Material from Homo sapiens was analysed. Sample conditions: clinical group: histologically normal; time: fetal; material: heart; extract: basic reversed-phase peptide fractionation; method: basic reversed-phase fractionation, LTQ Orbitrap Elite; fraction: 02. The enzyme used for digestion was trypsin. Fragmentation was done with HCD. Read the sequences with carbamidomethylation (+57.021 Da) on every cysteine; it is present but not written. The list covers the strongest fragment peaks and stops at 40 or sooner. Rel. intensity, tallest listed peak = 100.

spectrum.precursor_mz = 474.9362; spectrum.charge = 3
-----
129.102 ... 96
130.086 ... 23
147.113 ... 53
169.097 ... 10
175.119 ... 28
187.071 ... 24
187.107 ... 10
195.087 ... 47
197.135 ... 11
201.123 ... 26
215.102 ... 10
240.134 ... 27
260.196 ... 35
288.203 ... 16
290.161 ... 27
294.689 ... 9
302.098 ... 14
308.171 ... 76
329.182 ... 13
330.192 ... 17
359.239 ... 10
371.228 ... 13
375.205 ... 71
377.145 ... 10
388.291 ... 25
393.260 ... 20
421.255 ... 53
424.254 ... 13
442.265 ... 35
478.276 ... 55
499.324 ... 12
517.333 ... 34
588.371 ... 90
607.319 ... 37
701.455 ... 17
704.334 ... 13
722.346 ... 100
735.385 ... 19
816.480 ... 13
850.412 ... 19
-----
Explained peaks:
y1-H2O+ 129.102
y1-NH3+ 130.086
y1+ 147.113
int. GE 187.071
b2+ 195.087
y2+ 260.196
b3-H2O+ 290.161
y5++ 294.689
int. GED 302.098
b3+ 308.171
int. AEK 329.182
int. EKL 371.228
y3+ 388.291
a4+ 393.260
b4+ 421.255
int. LAEK 442.265
b5+ 478.276
y4-H2O+ 499.324
y4+ 517.333
y5+ 588.371
b6+ 607.319
y6+ 701.455
b7-H2O+ 704.334
b7+ 722.346
y7+ 816.480
Assignment: HGLIGEDLAEKLK - 99%
Bonds covered: 11 of 12
Protein: Microtubule-actin cross-linking factor 1, isoforms 1/2/3/4/5 (MACF1, Q9UPN3)
Taxon: Homo sapiens
Precursor neutral mass: 1421.787 Da